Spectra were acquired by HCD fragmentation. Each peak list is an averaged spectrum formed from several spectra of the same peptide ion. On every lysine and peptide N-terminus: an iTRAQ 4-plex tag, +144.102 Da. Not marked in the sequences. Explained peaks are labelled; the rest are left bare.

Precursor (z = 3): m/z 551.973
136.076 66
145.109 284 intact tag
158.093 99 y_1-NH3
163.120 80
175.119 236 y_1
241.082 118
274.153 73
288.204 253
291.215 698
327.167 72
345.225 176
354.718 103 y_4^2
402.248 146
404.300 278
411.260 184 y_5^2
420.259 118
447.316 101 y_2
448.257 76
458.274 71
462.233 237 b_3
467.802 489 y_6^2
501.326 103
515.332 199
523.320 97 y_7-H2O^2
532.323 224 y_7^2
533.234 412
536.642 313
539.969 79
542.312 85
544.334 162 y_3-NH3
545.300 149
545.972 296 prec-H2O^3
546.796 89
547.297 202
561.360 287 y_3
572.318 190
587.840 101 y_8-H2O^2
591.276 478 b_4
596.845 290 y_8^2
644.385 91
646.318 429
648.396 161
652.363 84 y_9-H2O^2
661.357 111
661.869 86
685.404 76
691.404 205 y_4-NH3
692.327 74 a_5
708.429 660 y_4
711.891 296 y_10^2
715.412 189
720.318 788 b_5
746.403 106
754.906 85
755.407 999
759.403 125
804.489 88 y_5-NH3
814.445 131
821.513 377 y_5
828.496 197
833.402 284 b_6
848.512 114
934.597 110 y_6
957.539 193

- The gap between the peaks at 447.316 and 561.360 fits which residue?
  Measured gap 114.044 versus residue mass 114.043: a match to asparagine (N).

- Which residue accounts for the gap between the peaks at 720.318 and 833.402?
  That is a gap of 113.084, so it matches leucine or isoleucine (L/I) (residue mass 113.084).

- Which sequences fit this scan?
  STEEELLFNKR 99%

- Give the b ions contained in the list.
  b3, b4, b5 and b6.

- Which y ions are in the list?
  y1, y2, y3, y4, y5, y6, y7, y8 and y10.

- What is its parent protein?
  Protein DOP1 homolog PFC0245c (PFC0245c, O97239), residues 1423 to 1433.

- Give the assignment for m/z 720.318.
  It is b_5 at m/z 720.318: the first 5 residues (STEEE), charge 1+.